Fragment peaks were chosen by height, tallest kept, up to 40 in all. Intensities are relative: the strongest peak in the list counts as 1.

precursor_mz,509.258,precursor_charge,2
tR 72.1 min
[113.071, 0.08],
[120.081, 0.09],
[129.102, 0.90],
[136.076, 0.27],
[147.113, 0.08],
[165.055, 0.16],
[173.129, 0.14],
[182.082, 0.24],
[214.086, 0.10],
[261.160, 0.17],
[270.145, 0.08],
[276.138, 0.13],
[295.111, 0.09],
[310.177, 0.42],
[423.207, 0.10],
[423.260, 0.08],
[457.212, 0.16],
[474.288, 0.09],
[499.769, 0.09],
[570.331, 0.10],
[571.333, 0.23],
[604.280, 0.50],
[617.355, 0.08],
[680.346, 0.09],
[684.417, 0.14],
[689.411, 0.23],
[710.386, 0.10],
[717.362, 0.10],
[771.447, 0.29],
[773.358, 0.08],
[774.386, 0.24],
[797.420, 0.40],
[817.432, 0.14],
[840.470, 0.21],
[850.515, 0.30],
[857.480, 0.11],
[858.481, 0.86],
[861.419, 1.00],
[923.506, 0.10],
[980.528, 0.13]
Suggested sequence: GVSGIFM(+15.99)KY (confidence 99%)
Modified residues: oxidation on M7
Elemental formula: C47H72N10O13S
Calculated monoisotopic mass: 1016.5001 Da
Explained intensity: 55%
Cleavages seen: 7 of 8
Precursor neutral mass: 1016.501 Da
Order taken from the database: G1-V2
Fragment matches: 182.082 [y1], 310.177 [y2], 457.212 [y3], 604.280 [y4], 717.362 [y5], 774.386 [y6], 861.419 [y7], 710.386 [y6-CH4SO], 797.420 [y7-CH4SO], 129.102 [a2], 261.160 [internal IF], 276.138 [internal M(+15.99)K], 295.111 [internal FM(+15.99)], 423.207 [internal FM(+15.99)K], 120.081 [immonium F], 136.076 [immonium Y]

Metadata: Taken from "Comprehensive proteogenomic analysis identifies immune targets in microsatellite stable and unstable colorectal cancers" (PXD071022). Organism(s): Homo sapiens. Undigested sample; no protease applied. Spectra from Orbitrap Ascend.